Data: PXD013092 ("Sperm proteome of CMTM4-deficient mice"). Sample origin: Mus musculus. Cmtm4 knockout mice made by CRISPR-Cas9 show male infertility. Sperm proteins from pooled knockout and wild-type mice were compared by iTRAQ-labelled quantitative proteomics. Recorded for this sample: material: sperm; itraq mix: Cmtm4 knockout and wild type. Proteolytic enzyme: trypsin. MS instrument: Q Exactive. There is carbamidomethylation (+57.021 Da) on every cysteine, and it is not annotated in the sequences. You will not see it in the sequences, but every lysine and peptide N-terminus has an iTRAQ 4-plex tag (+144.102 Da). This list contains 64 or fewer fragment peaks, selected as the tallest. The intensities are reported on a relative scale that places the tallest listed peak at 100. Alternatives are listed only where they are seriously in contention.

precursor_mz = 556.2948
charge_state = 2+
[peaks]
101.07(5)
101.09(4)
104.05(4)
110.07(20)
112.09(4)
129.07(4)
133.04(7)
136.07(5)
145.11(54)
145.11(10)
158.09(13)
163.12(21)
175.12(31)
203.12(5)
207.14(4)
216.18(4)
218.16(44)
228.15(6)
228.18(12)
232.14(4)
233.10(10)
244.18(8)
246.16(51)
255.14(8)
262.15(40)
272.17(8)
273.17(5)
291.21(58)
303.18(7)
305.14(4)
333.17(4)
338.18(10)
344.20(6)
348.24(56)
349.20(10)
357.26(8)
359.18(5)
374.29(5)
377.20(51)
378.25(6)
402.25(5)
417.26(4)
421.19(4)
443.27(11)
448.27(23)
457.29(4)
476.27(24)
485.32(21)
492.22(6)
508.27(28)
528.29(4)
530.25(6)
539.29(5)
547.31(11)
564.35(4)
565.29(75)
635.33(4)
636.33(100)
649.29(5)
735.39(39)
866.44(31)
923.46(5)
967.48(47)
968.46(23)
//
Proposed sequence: TMVAGCGK
Confidence: almost certain
Monoisotopic mass: 1110.5769 Da | Precursor mass error: -1.7 ppm | Bond coverage: 7 of 7 | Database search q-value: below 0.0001 | Species: Mus musculus | Order not shown by the fragments: none
Peak labels:
636.33  y5
565.29  y4
291.21  y1
348.24  y2
145.11  intact tag
377.20  b2
246.16  b1
218.16  a1
735.39  y6
866.44  y7
508.27  y3
476.27  b3
448.27  a3
547.31  b4
349.20  a2
133.04  imm. C(cam)
101.07  internal AG-CO
359.18  b2-H2O
129.07  internal AG
104.05  imm. M